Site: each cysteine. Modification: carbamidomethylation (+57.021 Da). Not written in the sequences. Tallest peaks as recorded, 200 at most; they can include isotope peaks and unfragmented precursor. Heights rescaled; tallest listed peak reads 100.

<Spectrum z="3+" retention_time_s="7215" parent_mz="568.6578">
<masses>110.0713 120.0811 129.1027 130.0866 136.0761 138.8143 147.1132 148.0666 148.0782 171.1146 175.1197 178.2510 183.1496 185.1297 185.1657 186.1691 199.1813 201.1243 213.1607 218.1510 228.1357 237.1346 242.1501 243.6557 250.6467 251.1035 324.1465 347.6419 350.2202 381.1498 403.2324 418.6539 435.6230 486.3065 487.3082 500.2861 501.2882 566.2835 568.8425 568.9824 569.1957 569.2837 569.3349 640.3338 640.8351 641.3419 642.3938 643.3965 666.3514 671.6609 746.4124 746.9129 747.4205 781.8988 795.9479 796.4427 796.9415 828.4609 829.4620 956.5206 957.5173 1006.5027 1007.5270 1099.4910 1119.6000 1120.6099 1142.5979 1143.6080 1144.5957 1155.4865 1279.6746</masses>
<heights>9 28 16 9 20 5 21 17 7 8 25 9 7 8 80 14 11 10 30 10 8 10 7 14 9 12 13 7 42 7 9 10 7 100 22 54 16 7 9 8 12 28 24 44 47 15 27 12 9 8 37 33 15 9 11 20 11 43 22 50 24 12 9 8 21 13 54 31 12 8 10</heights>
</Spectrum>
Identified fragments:
110.0713 immonium H
175.1197 y1
185.1657 a2
186.1691 a2 13C
213.1607 b2
237.1346 int VH
243.6557 y4++
324.1465 int HW
350.2202 int LVH
486.3065 y4
487.3082 y4 13C
640.3338 y11++
640.8351 y11++ 13C
641.3419 y11++ 13C2
642.3938 y6
643.3965 y6 13C
746.4124 y13++
746.9129 y13++ 13C
747.4205 y13++ 13C2
795.9479 y14++
796.4427 y14++ 13C
796.9415 y14++ 13C2
828.4609 y8
829.4620 y8 13C
956.5206 y9
957.5173 y9 13C
1119.6000 b10
1120.6099 b10 13C
1142.5979 y10
1143.6080 y10 13C
ID: IVLVHWQGEGVPTLR
Est. probability: 0.99
Modified residues: none
Precursor error: -0.2 ppm
Backbone bonds with an ion: 10 of 14
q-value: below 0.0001
Protein: DreBriN 1/DreBriN-like (Where Drebrin is from Developmentally REgulated BRaIN protein) family homolog (dbn-1, Q9XUT0)
Species: Caenorhabditis elegans
Stretches of unproven order: L3-V4, G8-E9, P12-L14

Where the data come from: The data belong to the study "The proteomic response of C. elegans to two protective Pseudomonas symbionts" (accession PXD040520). The sample material stems from Caenorhabditis elegans. The study asks how two protective Pseudomonas isolates from the natural C. elegans microbiota change the host proteome. Wild-type worms were raised on peptone-free medium plates with lawns of P. lurida MYb11, P. fluorescens MYb115 or the control E. coli OP50, and were harvested as young adults, with four biological replicates per diet. Sample conditions: material: whole body; genotype: wild type; treatment: Pseudomonas lurida MYb11; time: 12 h post L4 (young adult); medium: peptone-free medium plates. Digestion was done with trypsin. The peptide ions were fragmented by HCD; the mass spectrometer was Orbitrap Fusion Lumos.